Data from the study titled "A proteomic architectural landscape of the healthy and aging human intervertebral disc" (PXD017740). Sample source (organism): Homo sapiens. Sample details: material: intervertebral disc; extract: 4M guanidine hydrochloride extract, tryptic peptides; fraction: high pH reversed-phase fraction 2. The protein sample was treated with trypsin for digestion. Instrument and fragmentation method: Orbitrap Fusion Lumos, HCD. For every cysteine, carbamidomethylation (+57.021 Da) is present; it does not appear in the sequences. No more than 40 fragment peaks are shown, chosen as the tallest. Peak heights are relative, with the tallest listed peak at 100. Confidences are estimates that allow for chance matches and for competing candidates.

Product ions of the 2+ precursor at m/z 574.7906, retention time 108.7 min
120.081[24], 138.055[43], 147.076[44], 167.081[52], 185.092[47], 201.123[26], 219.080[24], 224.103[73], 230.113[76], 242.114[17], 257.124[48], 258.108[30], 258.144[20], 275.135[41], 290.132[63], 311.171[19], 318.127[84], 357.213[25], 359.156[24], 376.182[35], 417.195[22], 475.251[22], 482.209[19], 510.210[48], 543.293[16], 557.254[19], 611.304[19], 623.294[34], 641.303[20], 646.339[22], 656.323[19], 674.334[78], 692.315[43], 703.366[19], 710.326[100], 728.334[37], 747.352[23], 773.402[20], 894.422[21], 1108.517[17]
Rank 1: MWVTGVVTQGA (almost certain)
Chemical formula: C51H81N13O15S; Mass error: -2.6 ppm; Bond coverage: 6 of 10; Protein match: Lactadherin (MFGE8, Q08431); Protein positions: 136-146; Neutral mass: 1147.567 Da; Cleavage: one end was not made by the enzyme; Order taken from the database: M1-W2, T4-V6, G10-A11
Annotation: y2 147.076 | y3-H2O 257.124 | y3-NH3 258.108 | int(VTG) 258.144 | y3 275.135 | a2 290.132 | b2 318.127 | int(VTGV) 357.213 | y4-NH3 359.156 | y4 376.182 | b3 417.195 | y5 475.251 | b5-H2O 557.254 | a6 646.339 | b6-H2O 656.323 | b6 674.334 | b7 773.402